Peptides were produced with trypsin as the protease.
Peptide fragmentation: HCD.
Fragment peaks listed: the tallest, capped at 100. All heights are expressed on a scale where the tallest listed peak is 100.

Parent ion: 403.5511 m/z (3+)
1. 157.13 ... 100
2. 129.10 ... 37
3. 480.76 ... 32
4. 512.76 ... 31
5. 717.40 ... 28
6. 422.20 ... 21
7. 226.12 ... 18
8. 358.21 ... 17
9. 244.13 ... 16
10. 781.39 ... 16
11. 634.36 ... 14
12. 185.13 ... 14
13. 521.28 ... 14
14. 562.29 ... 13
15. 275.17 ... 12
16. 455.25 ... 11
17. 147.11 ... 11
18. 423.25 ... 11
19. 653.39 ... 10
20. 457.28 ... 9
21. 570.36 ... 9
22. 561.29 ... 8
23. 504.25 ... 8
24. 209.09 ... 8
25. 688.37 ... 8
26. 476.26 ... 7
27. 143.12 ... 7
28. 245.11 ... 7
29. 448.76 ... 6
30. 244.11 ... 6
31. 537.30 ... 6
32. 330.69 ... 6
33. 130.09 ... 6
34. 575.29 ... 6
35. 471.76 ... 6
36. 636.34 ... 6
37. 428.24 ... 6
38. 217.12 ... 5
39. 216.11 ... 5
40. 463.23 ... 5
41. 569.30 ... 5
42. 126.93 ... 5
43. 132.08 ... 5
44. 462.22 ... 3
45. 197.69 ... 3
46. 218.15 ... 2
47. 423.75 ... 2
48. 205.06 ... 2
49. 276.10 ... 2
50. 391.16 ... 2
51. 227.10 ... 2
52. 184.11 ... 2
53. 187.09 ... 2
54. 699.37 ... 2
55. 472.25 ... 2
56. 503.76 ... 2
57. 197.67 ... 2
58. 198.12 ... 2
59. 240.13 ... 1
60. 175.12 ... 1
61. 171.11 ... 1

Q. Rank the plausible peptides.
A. AIDKM[Oxidation]IVM[Oxidation]GAK
Confidence: 98%

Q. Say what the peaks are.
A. y1-H2O 129.10 | y1-NH3 130.09 | y1 147.11 | a2 157.13 | b2 185.13 | internal-M[Oxidation]G 205.06 | y2 218.15 | internal-DK 244.13 | y3 275.17 | internal-M[Oxidation]GA 276.10 | y4-CH4SO 358.21 | internal-DKM[Oxidation] 391.16 | y4 422.20 | b4 428.24 | y8++ 455.25 | y5-CH4SO 457.28 | y9-CH4SO++ 480.76 | y9-H2O++ 503.76 | y5-NH3 504.25 | y9++ 512.76 | y5 521.28 | y10-CH4SO++ 537.30 | y10++ 569.30 | y6-CH4SO 570.36 | b5 575.29 | y6 634.36 | b6 688.37 | y7-CH4SO 717.40 | y7 781.39

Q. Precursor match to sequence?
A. Using the theoretical m/z of 403.5508, one obtains an error of +0.8 ppm.

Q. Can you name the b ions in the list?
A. b2, b4, b5 and b6.

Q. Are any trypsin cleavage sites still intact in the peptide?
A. 1: after K4.

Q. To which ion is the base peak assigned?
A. The ion a2 gives the peak at m/z 157.13; it corresponds to the first 2 residues (AI), charge 1+, minus CO.